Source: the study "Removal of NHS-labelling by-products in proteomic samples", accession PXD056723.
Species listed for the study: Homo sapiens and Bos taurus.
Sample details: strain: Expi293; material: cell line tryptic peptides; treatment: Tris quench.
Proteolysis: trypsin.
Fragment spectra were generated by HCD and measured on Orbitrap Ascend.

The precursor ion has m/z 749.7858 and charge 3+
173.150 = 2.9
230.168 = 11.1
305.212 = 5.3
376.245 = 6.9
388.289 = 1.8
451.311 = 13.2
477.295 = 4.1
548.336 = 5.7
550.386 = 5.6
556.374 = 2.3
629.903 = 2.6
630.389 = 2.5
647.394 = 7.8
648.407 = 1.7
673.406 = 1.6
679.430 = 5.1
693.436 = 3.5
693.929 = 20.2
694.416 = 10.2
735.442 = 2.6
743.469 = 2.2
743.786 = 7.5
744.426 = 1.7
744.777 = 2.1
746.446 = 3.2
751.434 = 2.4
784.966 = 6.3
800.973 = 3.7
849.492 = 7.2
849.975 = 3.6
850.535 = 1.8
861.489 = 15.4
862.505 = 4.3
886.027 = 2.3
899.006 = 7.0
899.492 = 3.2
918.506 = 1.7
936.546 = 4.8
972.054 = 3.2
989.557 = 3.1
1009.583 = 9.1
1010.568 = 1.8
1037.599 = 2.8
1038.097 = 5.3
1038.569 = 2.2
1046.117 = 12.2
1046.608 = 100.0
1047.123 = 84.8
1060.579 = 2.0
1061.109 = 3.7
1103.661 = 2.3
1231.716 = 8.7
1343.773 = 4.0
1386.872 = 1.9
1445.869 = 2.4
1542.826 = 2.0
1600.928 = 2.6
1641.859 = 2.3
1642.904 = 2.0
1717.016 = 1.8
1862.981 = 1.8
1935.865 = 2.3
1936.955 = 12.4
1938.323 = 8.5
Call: [+304.2071]-ATAVVDGAFK[+304.2071]EVK[+304.2071]
Probability correct: 99%
Mods: a TMTpro tag on the N-terminus, a TMTpro tag on K10 and a TMTpro tag on K13
Calculated monoisotopic mass: 2246.3456 Da
Precursor error: -4.5 ppm
Explained intensity: 30%
Bond coverage: 12 of 12
Precursor neutral mass: 2246.336 Da
Residues the ladder does not order: none
Peak annotations:
173.150 = 2.9 [n/a]
230.168 = 11.1 [n/a]
305.212 = 5.3 [tag ion]
376.245 = 6.9 [b1]
388.289 = 1.8 [n/a]
451.311 = 13.2 [y1]
477.295 = 4.1 [b2]
548.336 = 5.7 [b3]
550.386 = 5.6 [y2]
556.374 = 2.3 [y4^2+]
629.903 = 2.6 [y5^2+]
630.389 = 2.5 [n/a]
647.394 = 7.8 [b4]
648.407 = 1.7 [n/a]
673.406 = 1.6 [n/a]
679.430 = 5.1 [y3]
693.436 = 3.5 [n/a]
693.929 = 20.2 [y7^2+]
694.416 = 10.2 [n/a]
735.442 = 2.6 [n/a]
743.469 = 2.2 [n/a]
743.786 = 7.5 [precursor-18^3+]
744.426 = 1.7 [n/a]
744.777 = 2.1 [n/a]
746.446 = 3.2 [n/a]
751.434 = 2.4 [y8^2+]
784.966 = 6.3 [b10^2+]
800.973 = 3.7 [y9^2+]
849.492 = 7.2 [b11^2+]
849.975 = 3.6 [n/a]
850.535 = 1.8 [n/a]
861.489 = 15.4 [b6]
862.505 = 4.3 [n/a]
886.027 = 2.3 [y11^2+]
899.006 = 7.0 [b12^2+]
899.492 = 3.2 [n/a]
918.506 = 1.7 [b7]
936.546 = 4.8 [y12^2+]
972.054 = 3.2 [n/a]
989.557 = 3.1 [b8]
1009.583 = 9.1 [n/a]
1010.568 = 1.8 [n/a]
1037.599 = 2.8 [n/a]
1038.097 = 5.3 [n/a]
1038.569 = 2.2 [n/a]
1046.117 = 12.2 [n/a]
1046.608 = 100.0 [n/a]
1047.123 = 84.8 [n/a]
1060.579 = 2.0 [n/a]
1061.109 = 3.7 [n/a]
1103.661 = 2.3 [n/a]
1231.716 = 8.7 [n/a]
1343.773 = 4.0 [n/a]
1386.872 = 1.9 [y7]
1445.869 = 2.4 [n/a]
1542.826 = 2.0 [n/a]
1600.928 = 2.6 [y9]
1641.859 = 2.3 [n/a]
1642.904 = 2.0 [n/a]
1717.016 = 1.8 [n/a]
1862.981 = 1.8 [n/a]
1935.865 = 2.3 [n/a]
1936.955 = 12.4 [n/a]
1938.323 = 8.5 [n/a]